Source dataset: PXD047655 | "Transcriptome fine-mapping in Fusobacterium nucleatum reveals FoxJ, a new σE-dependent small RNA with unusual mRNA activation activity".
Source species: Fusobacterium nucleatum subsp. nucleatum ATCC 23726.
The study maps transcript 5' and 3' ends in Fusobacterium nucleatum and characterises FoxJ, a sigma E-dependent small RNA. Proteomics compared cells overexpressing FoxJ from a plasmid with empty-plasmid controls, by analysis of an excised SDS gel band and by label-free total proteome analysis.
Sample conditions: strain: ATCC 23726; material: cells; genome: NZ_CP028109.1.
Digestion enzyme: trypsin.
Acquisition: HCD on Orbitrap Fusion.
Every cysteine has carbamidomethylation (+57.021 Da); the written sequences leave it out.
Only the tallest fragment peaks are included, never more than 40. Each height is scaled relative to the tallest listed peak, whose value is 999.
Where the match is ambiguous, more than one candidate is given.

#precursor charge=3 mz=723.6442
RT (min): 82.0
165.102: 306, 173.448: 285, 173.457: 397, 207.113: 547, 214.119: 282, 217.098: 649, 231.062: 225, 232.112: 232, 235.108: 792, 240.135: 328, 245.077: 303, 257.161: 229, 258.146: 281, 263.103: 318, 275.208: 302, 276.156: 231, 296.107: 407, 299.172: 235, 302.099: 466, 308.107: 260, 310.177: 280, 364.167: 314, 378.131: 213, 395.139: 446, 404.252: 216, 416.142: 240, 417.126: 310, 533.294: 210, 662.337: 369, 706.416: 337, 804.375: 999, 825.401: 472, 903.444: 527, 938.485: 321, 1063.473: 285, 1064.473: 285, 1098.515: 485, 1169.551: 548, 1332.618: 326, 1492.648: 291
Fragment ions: 275.208 (y2 +KK) | 404.252 (y3 +E) | 533.294 (y4 +E) | 662.337 (y5 +E) | 825.401 (y6 +Y) | 938.485 (y7 +L) | 1098.515 (y8 +C) | 1169.551 (y9 +A) | 1332.618 (y10 +Y) | 1492.648 (y11 +C) | 263.103 (b2 +FD) | 378.131 (b3 +D) | 258.146 (y4-H2O++) | 235.108 (a2) | 302.099 (int. DEG) | 395.139 (int. CYA) | 417.126 (int. DDEG)
Peptide call: FDDEGICYACLYEEEKK - 99%
Mods: only the fixed ones | Elemental formula: C94H137N21O34S2 | Calculated mass: 2167.9078 Da | Precursor error: +1.4 ppm | Matched intensity: 44% | Protein match: N-acetyl sugar amidotransferase (HMPREF0397_1941, D5RFF6) | Residues: 18-34 | Protein's organism: Fusobacterium nucleatum | Observed mass: 2167.911 Da